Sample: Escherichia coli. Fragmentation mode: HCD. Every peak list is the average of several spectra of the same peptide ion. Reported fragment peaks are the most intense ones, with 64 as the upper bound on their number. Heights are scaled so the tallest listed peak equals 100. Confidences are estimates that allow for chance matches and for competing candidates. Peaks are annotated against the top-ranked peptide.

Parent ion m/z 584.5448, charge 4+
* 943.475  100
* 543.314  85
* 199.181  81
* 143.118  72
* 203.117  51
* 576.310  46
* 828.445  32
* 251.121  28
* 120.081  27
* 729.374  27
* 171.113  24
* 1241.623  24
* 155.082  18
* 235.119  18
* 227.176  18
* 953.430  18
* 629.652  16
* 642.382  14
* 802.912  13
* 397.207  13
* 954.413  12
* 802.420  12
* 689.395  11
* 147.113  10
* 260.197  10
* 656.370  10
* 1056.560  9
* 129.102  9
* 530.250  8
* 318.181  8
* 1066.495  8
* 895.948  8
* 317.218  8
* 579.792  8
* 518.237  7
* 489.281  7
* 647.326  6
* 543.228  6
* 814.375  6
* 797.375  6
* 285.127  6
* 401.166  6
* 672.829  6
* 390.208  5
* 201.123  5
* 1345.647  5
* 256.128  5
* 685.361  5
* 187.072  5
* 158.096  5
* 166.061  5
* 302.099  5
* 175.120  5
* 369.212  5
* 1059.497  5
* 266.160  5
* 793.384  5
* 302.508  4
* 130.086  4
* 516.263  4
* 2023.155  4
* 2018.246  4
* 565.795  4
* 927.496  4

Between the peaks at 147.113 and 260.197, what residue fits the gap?
The gap comes to 113.084. The residue that fits is leucine or isoleucine (L/I), residue mass 113.084.

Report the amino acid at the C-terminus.
K = lysine.

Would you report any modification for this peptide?
Yes. Modification list: carbamidomethylation on C13.

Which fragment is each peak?
147.11 (y1+ +K), 260.20 (y2+ +I), 543.31 (y5+ +PGE), 729.37 (y7+ +GE), 828.45 (y8+ +V), 1241.62 (y12+), 685.36 (y13++ +K), 802.42 (y15++ +PH), 629.65 (y18+++ +PGE), 171.11 (b2+ +AV), 318.18 (b3+ +F), 129.10 (y1-H2O+), 130.09 (y1-NH3+), 143.12 (a2+), 397.21 (internal PGEI), 518.24 (internal PGEPH), 120.08 (immonium F), 802.91 (y15++ M+1)

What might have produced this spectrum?
  AVFMPGEPHKPGC(cam)VVGEPGEIK, probability 0.99